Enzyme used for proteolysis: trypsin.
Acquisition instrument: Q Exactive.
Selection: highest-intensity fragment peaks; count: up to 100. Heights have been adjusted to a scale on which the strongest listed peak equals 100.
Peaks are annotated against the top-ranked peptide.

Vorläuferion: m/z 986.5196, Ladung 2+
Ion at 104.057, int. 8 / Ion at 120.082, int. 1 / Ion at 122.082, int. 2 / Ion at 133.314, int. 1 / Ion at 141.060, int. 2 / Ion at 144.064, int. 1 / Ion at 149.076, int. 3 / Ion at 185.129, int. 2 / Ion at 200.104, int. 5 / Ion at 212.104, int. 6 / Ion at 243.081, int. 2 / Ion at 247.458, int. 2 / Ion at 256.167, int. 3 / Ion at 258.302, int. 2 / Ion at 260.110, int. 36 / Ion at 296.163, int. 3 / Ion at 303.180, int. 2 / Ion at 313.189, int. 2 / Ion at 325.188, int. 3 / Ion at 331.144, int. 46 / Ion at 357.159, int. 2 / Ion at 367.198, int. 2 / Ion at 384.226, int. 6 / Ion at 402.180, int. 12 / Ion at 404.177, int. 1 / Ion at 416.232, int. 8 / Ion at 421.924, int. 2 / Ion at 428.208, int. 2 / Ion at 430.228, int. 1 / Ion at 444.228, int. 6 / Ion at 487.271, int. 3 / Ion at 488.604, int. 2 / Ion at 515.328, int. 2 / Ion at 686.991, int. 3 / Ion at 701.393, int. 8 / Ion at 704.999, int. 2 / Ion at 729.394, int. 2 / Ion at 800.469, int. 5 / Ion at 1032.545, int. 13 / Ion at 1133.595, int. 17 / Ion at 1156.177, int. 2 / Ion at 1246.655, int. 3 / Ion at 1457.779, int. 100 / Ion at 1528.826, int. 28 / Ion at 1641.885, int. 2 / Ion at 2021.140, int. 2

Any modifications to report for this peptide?
None.

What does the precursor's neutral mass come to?
First m/z − 1.00728, then × 2: 1971.025 Da.

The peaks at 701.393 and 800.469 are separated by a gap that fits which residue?
That is a gap of 99.076, so it matches valine (V) (residue mass 99.068).

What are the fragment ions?
y3 303.180
y5 515.328
y7 701.393
y8 800.469
y10 1032.545
y11 1133.595
y14 1457.779
y14(2+) 729.394
y15 1528.826
y16 1641.885
b2 260.110
b3 331.144
b4 444.228
b2-NH3 243.081
a4 416.232
int. AI 185.129
int. QA 200.104
int. PN 212.104
int. AIA 256.167
int. QAI 313.189
int. PNL 325.188
int. QAIA 384.226
int. NLTT 430.228

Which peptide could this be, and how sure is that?
MQAIAPNLTTMVGELVGAR, 0.99

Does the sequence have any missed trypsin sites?
There are none.

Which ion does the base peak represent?
m/z 1457.779 represents y14, namely the last 14 residues (PNLTTMVGELVGAR), charge 1+.

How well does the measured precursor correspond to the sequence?
Calculated m/z: 986.5214; error: -1.8 ppm.

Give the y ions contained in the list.
y3, y5, y7, y8, y10, y11, y14, y15 and y16.